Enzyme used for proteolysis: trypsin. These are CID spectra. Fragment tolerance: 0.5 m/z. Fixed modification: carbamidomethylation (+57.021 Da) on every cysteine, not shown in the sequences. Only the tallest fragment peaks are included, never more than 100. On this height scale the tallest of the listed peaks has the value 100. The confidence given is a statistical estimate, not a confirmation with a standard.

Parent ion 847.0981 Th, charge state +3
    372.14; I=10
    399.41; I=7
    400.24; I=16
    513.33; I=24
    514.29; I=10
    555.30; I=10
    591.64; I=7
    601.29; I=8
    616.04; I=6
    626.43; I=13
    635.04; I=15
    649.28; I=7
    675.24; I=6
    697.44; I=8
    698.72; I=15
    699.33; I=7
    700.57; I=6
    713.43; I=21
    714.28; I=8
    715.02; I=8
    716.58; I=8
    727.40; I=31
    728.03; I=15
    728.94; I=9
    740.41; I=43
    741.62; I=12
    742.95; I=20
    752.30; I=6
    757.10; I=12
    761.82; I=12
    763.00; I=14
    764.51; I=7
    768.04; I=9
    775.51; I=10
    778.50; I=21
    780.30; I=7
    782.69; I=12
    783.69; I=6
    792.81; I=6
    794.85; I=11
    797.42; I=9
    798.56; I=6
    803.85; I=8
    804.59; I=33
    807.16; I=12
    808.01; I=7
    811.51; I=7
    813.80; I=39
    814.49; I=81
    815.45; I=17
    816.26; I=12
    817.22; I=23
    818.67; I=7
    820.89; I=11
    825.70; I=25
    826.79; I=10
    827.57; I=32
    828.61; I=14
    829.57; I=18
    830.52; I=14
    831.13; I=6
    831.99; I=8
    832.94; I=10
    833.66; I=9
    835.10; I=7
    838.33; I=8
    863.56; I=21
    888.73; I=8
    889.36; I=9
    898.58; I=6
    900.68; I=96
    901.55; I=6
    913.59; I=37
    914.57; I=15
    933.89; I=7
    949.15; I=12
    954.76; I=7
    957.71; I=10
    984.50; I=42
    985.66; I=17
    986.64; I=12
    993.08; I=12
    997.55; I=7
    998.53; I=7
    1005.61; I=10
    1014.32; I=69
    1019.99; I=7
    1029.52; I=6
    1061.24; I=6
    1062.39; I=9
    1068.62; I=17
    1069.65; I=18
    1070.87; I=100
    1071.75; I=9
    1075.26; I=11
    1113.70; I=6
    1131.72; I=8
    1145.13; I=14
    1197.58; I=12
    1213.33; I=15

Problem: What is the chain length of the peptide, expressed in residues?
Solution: It has 26 residues.

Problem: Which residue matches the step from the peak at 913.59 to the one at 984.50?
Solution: Here the gap is 70.91, a match for alanine (A) with its residue mass of 71.04.

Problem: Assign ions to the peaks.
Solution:
b4 400.24
b5 513.33
b5 isotope 514.29
y5 555.30
y6 626.43
y13++ 635.04
y7 713.43
y7 isotope 714.28
y15++ 727.40
b7 740.41
b15++ 742.95
y16++ 763.00
b16++ 778.50
y8-NH3 797.42
y17++ or b17++ 813.80
y8 814.49
y8 isotope 815.45
b8 827.57
b8 isotope 828.61
b18++ 863.56
y19++ 900.68
y9 913.59
b20++ 957.71
y10 984.50
y10 isotope 985.66
b21++ 993.08
b10-H2O 997.55
y21++ 1014.32
b11-H2O 1068.62
y22++ 1070.87
y25++ 1213.33

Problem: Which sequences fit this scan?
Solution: [+43.0058]-AGDIINISSTAGQRGAAVTSAYSASK
Probability correct: 0.85
Other possibilities: n/a

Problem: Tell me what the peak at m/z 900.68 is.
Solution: m/z 900.68 is assigned as y19++, that is, the last 19 residues (SSTAGQRGAAVTSAYSASK), charge 2+.

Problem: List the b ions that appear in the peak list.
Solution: b4, b5, b7, b8, b15, b16, b18, b20 and b21.